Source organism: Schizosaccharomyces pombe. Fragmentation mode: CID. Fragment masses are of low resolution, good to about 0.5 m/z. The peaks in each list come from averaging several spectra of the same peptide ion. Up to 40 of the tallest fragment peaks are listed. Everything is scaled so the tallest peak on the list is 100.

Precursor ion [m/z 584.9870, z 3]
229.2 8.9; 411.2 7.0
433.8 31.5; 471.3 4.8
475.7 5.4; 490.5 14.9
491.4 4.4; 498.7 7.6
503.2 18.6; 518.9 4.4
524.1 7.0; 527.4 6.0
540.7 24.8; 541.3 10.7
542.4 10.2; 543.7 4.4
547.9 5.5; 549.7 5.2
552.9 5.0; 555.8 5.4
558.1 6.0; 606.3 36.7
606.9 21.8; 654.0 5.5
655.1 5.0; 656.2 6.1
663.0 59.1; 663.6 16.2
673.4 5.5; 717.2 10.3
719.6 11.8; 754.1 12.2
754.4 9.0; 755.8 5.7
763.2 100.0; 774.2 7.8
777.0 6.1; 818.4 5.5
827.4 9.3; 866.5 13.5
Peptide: VESILMTLPLHASWR (0.99)
Modifications: none; Elemental formula: C80H129N21O21S; Calculated mass: 1751.9393 Da; Explained intensity: 59%; Bond coverage: 8 of 14; Protein match: Probable oxygen-dependent coproporphyrinogen-III oxidase (hem13, Q9UTE2); Protein positions: 274-288; Stretches of unproven order: P9-R15
Labelled peaks:
y7: 866.5
y7++: 433.8
y8++ +L: 490.5
y9++ +T: 541.3
y10++ +M: 606.3
y11++ +L: 663.0
y12++ +I: 719.6
y13++ +S: 763.2
y14++ +E: 827.4
b2 +VE: 229.2
b6: 673.4
y13-H2O++: 754.1
b4-H2O: 411.2